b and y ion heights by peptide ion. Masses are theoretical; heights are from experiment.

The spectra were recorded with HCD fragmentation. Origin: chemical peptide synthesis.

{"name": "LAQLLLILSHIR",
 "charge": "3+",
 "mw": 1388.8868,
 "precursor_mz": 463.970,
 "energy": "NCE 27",
 "masses": [185.128, 313.187, 313.193, 426.271, 426.277, 482.819, 512.294, 539.355, 539.361, 603.390, 625.378, 638.909, 738.462, 851.546, 964.630],
 "heights": [78, 75, 75, 68, 68, 47, 68, 57, 57, 45, 100, 54, 79, 44, 26],
 "assignment": ["b2", "b3", "y5++", "b4", "y7++", "y8++", "y4", "b5", "y9++", "y10++", "y5", "y11++", "y6", "y7", "y8"]}

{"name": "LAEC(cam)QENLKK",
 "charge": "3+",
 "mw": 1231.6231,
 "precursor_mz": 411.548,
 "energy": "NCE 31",
 "masses": [147.113, 185.128, 275.208, 380.222, 388.292, 460.237, 502.335, 524.758, 560.277, 602.260, 631.377, 759.436, 845.346, 919.467],
 "heights": [62, 44, 39, 5, 13, 79, 28, 40, 100, 6, 36, 37, 5, 54],
 "assignment": ["y1", "b2", "y2", "y6++", "y3", "y7++", "y4", "y8++", "y9++", "b5", "y5", "y6", "b7", "y7"]}

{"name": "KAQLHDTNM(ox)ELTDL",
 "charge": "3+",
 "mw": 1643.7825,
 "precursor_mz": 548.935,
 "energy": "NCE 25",
 "masses": [110.071, 132.102, 247.129, 328.198, 348.177, 441.282, 454.733, 528.251, 578.341, 592.772, 649.314, 693.368, 699.838, 757.351, 758.851, 794.416, 908.458, 1184.536],
 "heights": [1, 38, 52, 1, 12, 3, 2, 14, 4, 77, 59, 3, 46, 100, 1, 1, 2, 1],
 "assignment": ["H immonium", "y1", "y2", "b3", "y3", "b4", "b8++", "b9++", "b5", "b10++", "b11++", "b6", "b12++", "b13++", "y13++", "b7", "b8", "b10"]}

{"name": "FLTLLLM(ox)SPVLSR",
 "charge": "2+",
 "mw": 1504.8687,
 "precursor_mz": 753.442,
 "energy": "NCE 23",
 "masses": [175.119, 261.160, 262.151, 362.207, 375.235, 475.292, 516.299, 571.356, 588.376, 623.365, 658.388, 701.460, 805.424, 848.495, 918.508, 935.527, 1031.592, 1032.580, 1144.676, 1245.724],
 "heights": [11, 27, 28, 29, 11, 30, 6, 36, 40, 31, 58, 20, 70, 12, 100, 10, 40, 28, 11, 20],
 "assignment": ["y1", "b2", "y2", "b3", "y3", "b4", "y9++", "y5", "b5", "y11++", "y6", "b6", "y7", "b7", "y8", "b8", "y9", "b9", "y10", "y11"]}

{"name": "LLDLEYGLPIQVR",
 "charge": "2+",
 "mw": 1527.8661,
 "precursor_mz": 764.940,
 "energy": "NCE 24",
 "masses": [175.119, 227.175, 274.187, 342.202, 402.246, 455.286, 584.329, 612.383, 725.467, 747.392, 782.488, 804.414, 917.498, 945.552, 1074.594, 1187.678, 1302.705],
 "heights": [13, 18, 5, 45, 9, 13, 22, 100, 17, 14, 69, 18, 16, 77, 35, 5, 20],
 "assignment": ["y1", "b2", "y2", "b3", "y3", "b4", "b5", "y5", "y6", "b6", "y7", "b7", "b8", "y8", "y9", "y10", "y11"]}

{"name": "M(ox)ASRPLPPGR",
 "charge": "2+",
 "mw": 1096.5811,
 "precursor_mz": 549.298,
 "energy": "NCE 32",
 "masses": [175.119, 219.080, 329.193, 336.679, 385.205, 396.746, 426.246, 462.213, 636.383, 672.350, 923.477],
 "heights": [55, 19, 12, 12, 13, 11, 46, 20, 100, 43, 15],
 "assignment": ["y1", "b2", "y3", "b6++", "b7++", "y7++", "y4", "b4", "y6", "b6", "b9"]}

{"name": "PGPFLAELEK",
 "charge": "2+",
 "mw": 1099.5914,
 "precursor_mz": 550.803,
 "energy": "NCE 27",
 "masses": [147.113, 155.081, 276.155, 399.203, 473.766, 502.277, 512.287, 518.282, 589.319, 702.403, 712.366, 849.472, 946.524, 954.493, 1003.546],
 "heights": [18, 24, 6, 5, 100, 14, 10, 8, 19, 18, 5, 10, 24, 7, 39],
 "assignment": ["y1", "b2", "y2", "b4", "y8++", "y9++", "b5", "y4", "y5", "y6", "b7", "y7", "y8", "b9", "y9"]}

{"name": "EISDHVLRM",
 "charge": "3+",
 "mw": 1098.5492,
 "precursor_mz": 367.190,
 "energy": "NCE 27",
 "masses": [150.058, 306.159, 328.189, 385.703, 419.243, 429.219, 485.761, 518.312, 655.371, 770.398],
 "heights": [25, 4, 53, 14, 26, 100, 5, 31, 7, 4],
 "assignment": ["y1", "y2", "y5++", "y6++", "y3", "y7++", "y8++", "y4", "y5", "y6"]}

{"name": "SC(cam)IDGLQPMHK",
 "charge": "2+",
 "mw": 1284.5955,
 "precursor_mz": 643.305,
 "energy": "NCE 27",
 "masses": [147.113, 248.070, 284.172, 361.154, 415.212, 463.232, 476.181, 512.265, 519.774, 533.202, 599.789, 640.324, 646.286, 753.408, 774.345, 810.429, 925.456, 1002.438, 1038.540, 1139.497],
 "heights": [9, 100, 15, 13, 4, 2, 11, 79, 11, 7, 14, 13, 12, 9, 7, 48, 97, 2, 70, 6],
 "assignment": ["y1", "b2", "y2", "b3", "y3", "y8++", "b4", "y4", "y9++", "b5", "y10++", "y5", "b6", "y6", "b7", "y7", "y8", "b9", "y9", "b10"]}

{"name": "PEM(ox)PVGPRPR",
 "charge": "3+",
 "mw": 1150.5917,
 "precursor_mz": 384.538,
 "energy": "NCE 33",
 "masses": [175.119, 227.103, 272.172, 291.677, 374.138, 389.738, 463.255, 527.777, 582.347, 778.468],
 "heights": [28, 35, 9, 8, 9, 100, 36, 39, 12, 17],
 "assignment": ["y1", "b2", "y2", "y5++", "b3", "y7++", "y8++", "y9++", "y5", "y7"]}

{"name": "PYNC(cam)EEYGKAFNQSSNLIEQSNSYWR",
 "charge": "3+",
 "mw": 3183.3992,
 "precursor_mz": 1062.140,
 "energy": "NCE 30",
 "masses": [175.119, 261.123, 361.198, 375.166, 524.262, 535.197, 606.753, 611.294, 664.240, 680.287, 725.337, 737.309, 793.282, 801.338, 812.369, 844.854, 888.370, 940.427, 945.392, 956.345, 1001.934, 1013.367, 1069.470, 1115.038, 1141.462, 1182.554, 1196.569, 1212.499, 1295.638, 1359.567, 1409.681, 1462.649, 1496.713, 1583.745, 1601.669, 1711.803],
 "heights": [15, 22, 12, 25, 9, 7, 3, 10, 9, 2, 15, 5, 20, 4, 36, 2, 3, 43, 17, 13, 15, 5, 100, 9, 8, 67, 6, 7, 20, 7, 18, 9, 16, 16, 4, 3],
 "assignment": ["y1", "b2", "y2", "b3", "y3", "b4", "b10++", "y4", "b5", "b11++", "y5", "b12++", "b6", "b13++", "y6", "b14++", "b15++", "y7", "b16++", "b7", "b17++", "b8", "y8", "y19++", "b9", "y9", "y20++", "b10", "y10", "b11", "y11", "y24++", "y12", "y13", "b13", "y14"]}

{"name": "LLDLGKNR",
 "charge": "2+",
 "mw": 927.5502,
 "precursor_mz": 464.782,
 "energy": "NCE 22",
 "masses": [175.119, 227.175, 237.643, 289.162, 294.185, 342.202, 351.698, 408.240, 417.257, 455.286, 474.278, 512.308, 587.362, 640.403, 702.389, 754.446, 815.473],
 "heights": [4, 39, 1, 6, 8, 46, 75, 59, 7, 5, 55, 2, 31, 1, 100, 1, 7],
 "assignment": ["y1", "b2", "y4++", "y2", "y5++", "b3", "y6++", "y7++", "y3", "b4", "y4", "b5", "y5", "b6", "y6", "b7", "y7"]}

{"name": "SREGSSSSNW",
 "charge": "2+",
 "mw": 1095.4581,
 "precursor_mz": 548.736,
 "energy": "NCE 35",
 "masses": [205.097, 244.140, 319.140, 373.183, 406.172, 430.204, 517.237, 604.269, 691.301, 778.333, 892.375],
 "heights": [56, 10, 20, 6, 2, 8, 24, 34, 38, 45, 100],
 "assignment": ["y1", "b2", "y2", "b3", "y3", "b4", "b5", "b6", "b7", "b8", "b9"]}